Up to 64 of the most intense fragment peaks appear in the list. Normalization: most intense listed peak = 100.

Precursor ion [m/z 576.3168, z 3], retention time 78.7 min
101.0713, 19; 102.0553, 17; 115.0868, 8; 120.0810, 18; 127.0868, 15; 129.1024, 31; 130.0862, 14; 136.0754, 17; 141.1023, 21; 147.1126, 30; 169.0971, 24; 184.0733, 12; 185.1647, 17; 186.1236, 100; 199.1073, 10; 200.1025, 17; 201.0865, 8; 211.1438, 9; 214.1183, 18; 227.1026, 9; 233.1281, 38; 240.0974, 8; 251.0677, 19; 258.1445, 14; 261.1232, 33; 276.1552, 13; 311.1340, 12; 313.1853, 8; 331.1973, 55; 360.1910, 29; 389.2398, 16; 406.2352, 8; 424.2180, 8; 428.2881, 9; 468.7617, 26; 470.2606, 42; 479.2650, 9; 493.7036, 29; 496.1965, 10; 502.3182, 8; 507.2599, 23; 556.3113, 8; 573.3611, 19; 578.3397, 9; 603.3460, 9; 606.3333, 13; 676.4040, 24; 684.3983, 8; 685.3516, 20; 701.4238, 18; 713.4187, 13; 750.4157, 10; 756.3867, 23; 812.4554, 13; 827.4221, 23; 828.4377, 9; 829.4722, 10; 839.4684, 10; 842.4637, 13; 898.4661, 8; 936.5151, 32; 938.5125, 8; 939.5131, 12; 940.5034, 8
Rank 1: KVEQAEAAAQQALIEK (prob. 99%)
Theoretical neutral mass: 1725.9261 Da
Precursor error: +1.4 ppm
Intensity explained: 29%
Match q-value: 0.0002
Annotated peaks: y(1)-H2O at 129.1024; y(1) at 147.1126; b(7) at 756.3867; b(8) at 827.4221; b(6) at 685.3516; y(5) at 573.3611; immonium Q at 101.0713; y(6) at 701.4238; immonium E at 102.0553; y(3) at 389.2398; y(1)-NH3 at 130.0862; y(2)-H2O at 258.1445; y(2) at 276.1552; y(7)-NH3 at 812.4554; y(7) at 829.4722; b(2)-NH3 at 211.1438; y(6)-NH3 at 684.3983; b(9) at 898.4661; b(5) at 556.3113; y(4) at 502.3182; QAL internal at 313.1853; y(7)-H2O 2+ at 406.2352
Probably mixed in: NVPYVFVPSK (2+, m/z 575.32): b(2) at 214.1183; y(3) at 331.1973; y(6) at 676.4040; y(7) at 839.4684; y(8) at 936.5151

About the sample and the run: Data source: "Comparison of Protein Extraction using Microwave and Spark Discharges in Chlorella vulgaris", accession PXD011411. This sample is of Chlorella vulgaris origin. Pellets bead-homogenised in TRIS/NaCl/TCEP buffer with CHAPS rinse; acetone precipitation, TCEP reduction, iodoacetamide alkylation, trypsin digestion, C18 stage-tip desalting; nano-LC reversed-phase C18 245 min gradient on Q Exactive, DDA Top10 HCD, label-free. For digestion, trypsin was used. For these measurements the instrument was Q Exactive and fragmentation was done by HCD.